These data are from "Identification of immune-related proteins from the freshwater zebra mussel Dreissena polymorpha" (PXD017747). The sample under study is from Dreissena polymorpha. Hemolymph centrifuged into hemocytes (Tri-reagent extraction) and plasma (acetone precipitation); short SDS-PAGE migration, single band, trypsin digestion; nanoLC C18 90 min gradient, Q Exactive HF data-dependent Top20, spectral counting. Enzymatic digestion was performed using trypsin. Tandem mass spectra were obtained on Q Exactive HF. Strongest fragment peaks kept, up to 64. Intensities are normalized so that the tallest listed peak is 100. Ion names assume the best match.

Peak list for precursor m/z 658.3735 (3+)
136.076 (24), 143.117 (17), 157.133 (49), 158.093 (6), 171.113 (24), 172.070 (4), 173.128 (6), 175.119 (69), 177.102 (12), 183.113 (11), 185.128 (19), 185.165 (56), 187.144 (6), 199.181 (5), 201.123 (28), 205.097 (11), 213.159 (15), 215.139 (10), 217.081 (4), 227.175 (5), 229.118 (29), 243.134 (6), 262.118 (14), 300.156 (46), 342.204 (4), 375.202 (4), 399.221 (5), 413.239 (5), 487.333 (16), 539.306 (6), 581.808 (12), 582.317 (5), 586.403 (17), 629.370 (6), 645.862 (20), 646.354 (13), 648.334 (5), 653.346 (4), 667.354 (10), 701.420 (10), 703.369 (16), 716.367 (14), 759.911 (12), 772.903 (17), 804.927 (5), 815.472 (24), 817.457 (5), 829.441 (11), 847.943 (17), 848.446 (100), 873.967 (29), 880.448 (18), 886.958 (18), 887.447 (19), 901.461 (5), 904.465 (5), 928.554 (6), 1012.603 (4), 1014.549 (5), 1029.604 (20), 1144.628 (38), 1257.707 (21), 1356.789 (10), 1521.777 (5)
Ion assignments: y1 at 175.119, y4 at 487.333, y5 at 586.403, y7 at 815.472, y8 at 928.554, y9 at 1029.604, y10 at 1144.628, y11 at 1257.707, y12 at 1356.789, b2 at 171.113, b4 at 375.202, y1-17 at 158.093, a2 at 143.117, int. GFG at 262.118, int. GLE at 300.156, int. LEV at 342.204, int. GLEV at 399.221
Call: LGFGLEVIDTLNDVALKR
Match confidence: very high
Modified residues: none
Theoretical neutral mass: 1972.0993 Da
Error: -0.3 ppm
Matched intensity: 33%
Cleavages seen: 11 of 17
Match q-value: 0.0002
Precursor neutral mass: 1972.099 Da
Order taken from the database: L1-G2, F3-G4, L5-E6, N12-D13, A15-K17